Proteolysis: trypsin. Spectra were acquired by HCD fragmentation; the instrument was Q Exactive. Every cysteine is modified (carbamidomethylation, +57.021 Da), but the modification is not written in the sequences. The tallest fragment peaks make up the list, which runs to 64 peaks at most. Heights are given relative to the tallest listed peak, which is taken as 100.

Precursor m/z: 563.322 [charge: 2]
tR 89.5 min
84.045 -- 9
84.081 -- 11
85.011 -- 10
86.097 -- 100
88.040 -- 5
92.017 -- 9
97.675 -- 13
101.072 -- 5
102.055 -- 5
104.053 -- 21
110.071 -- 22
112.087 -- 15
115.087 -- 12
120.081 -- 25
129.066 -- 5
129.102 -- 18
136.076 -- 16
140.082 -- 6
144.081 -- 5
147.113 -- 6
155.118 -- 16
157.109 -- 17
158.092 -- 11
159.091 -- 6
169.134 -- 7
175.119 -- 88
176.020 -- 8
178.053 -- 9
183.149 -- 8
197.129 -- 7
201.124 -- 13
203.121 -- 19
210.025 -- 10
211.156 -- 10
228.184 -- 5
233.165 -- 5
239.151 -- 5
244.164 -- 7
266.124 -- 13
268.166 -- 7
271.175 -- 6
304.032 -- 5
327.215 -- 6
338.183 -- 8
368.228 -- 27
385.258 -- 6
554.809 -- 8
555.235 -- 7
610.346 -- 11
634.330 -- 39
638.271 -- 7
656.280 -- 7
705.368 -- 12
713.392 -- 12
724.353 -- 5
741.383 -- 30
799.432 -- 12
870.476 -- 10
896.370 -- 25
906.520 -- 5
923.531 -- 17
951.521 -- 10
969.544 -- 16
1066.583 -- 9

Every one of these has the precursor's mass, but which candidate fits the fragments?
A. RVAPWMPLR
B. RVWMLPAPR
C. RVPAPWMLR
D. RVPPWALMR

A

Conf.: near certain, 99%
Assigned peaks:
imm L/I 86.097
imm M 104.053
imm R-NH3 112.087
y1-H2O+ 157.109
y1-NH3+ 158.092
imm W 159.091
y1+ 175.119
a2+ 228.184
b2-NH3+ 239.151
VAP internal 268.166
y2-NH3+ 271.175
b3+ 327.215
y3-NH3+ 368.228
y3+ 385.258
prec-NH3++ 554.809
b5+ 610.346
a6+ 713.392
b6-NH3+ 724.353
b6+ 741.383
y6+ 799.432
y7+ 870.476
a8+ 923.531
b8+ 951.521
y8+ 969.544